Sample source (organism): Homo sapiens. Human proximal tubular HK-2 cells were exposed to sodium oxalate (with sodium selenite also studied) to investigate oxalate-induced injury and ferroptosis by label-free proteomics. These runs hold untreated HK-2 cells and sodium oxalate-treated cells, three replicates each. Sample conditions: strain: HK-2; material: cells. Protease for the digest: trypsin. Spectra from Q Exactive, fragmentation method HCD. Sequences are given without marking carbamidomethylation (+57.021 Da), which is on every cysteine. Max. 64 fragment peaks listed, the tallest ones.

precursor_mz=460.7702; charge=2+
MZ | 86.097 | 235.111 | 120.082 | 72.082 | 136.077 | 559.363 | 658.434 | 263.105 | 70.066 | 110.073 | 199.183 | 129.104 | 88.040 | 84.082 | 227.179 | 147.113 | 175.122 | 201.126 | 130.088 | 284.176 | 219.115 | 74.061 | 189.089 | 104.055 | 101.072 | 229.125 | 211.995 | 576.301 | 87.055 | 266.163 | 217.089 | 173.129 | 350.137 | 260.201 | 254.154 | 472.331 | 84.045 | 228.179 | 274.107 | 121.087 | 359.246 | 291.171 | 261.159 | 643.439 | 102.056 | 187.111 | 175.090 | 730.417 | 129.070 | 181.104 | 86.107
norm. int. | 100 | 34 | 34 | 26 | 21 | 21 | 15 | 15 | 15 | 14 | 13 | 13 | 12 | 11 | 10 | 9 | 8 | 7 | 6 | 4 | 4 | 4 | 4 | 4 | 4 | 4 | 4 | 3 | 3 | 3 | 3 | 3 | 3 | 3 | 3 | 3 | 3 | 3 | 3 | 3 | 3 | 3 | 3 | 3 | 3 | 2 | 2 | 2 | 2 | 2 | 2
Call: DFVSLALR (98%)
Mods: none
Intensity explained: 59%
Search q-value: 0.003
Neutral mass: 919.526 Da
Termini: one end was not made by the enzyme
Assigned peaks: 86.10 -> imm L/I; 235.11 -> a2; 120.08 -> imm F; 72.08 -> imm V; 559.36 -> y5; 658.43 -> y6; 263.11 -> b2; 88.04 -> a1; 175.12 -> y1; 201.13 -> internal-SL; 173.13 -> internal-SL-CO; 472.33 -> y4; 121.09 -> imm F isotope; 359.25 -> y3; 187.11 -> internal-VS